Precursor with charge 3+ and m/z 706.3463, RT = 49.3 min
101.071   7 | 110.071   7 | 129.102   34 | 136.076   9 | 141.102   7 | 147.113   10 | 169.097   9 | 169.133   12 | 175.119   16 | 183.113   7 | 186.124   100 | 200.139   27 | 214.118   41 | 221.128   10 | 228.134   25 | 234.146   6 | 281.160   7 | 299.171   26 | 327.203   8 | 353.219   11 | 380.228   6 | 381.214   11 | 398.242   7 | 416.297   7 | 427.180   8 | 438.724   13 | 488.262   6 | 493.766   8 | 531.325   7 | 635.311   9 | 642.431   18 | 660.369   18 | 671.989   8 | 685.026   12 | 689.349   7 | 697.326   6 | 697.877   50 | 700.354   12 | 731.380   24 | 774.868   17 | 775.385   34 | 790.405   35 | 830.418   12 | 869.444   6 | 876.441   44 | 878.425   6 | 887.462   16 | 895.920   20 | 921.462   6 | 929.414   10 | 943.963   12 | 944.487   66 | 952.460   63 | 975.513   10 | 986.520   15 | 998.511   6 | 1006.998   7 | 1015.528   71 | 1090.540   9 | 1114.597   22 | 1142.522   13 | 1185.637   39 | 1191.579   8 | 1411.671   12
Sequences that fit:
  NVLNQHGYTDVTDEDIKR 0.99
Formula: C89H141N27O33; Calculated monoisotopic mass: 2116.0185 Da; Matched intensity: 43%; Cleavages seen: 12 of 17; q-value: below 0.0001; Measured neutral mass: 2116.017 Da; Residues the ladder does not order: N1-V2, N4-Q5, G7-Y8, T12-D13, I16-K17
Peak labels: 186.124 (a2) | 952.460 (y16++) | 876.441 (y7) | 214.118 (b2) | 200.139 (y3-NH3++) | 228.134 (int. LN) | 895.920 (y15++) | 660.369 (y5) | 774.868 (y13++) | 175.119 (y1) | 438.724 (y7++) | 1142.522 (b10) | 1411.671 (y12) | 975.513 (y8) | 635.311 (y16+++) | 136.076 (Y immonium) | 1090.540 (y9) | 1191.579 (y10) | 327.203 (b3) | 531.325 (y4) | 101.071 (Q immonium) | 416.297 (y3) | 110.071 (H immonium) | 697.326 (y12-H2O++) | 488.262 (y8++)

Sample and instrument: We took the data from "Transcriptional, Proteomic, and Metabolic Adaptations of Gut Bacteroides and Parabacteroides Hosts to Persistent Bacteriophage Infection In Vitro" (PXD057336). Protease used: trypsin. Acquired on Orbitrap Exploris 480 with HCD.